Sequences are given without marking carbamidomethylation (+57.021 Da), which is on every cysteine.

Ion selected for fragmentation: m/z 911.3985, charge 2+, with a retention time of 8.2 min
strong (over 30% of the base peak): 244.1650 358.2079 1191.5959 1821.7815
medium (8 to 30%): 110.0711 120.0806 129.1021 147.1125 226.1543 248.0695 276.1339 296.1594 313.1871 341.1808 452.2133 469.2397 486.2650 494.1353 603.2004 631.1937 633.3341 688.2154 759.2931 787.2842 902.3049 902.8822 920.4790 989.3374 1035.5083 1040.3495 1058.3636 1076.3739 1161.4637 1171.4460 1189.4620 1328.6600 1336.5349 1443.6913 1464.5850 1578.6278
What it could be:
* CSMDHGVDSSIFQNPK (98%)
PTMs: only the fixed ones
Calculated monoisotopic mass: 1820.7822 Da
Matched intensity: 94%
Bond coverage: 14 of 15
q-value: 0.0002
Fragment matches: imm(H) (110.0711); imm(F) (120.0806); y1-H2O (129.1021); y1 (147.1125); y2-H2O (226.1543); y2 (244.1650); b2 (248.0695); internal FQ (276.1339); y3-NH3 (341.1808); y3 (358.2079); y4-NH3 (469.2397); y4 (486.2650); b4 (494.1353); a5 (603.2004); b5 (631.1937); y5 (633.3341); b6 (688.2154); a7 (759.2931); b7 (787.2842); b8 (902.3049); prec-NH3²⁺ (902.8822); y8 (920.4790); b9 (989.3374); y9 (1035.5083); b10-H2O (1058.3636); b10 (1076.3739); a11 (1161.4637); b11-H2O (1171.4460); b11 (1189.4620); y11 (1191.5959); y12 (1328.6600); b12 (1336.5349); y13 (1443.6913); b13 (1464.5850); b14 (1578.6278); prec (1821.7815)

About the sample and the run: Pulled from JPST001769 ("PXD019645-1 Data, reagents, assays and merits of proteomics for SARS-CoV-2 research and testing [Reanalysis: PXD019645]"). The digest was prepared with trypsin. Analysis was carried out on Orbitrap Fusion Lumos.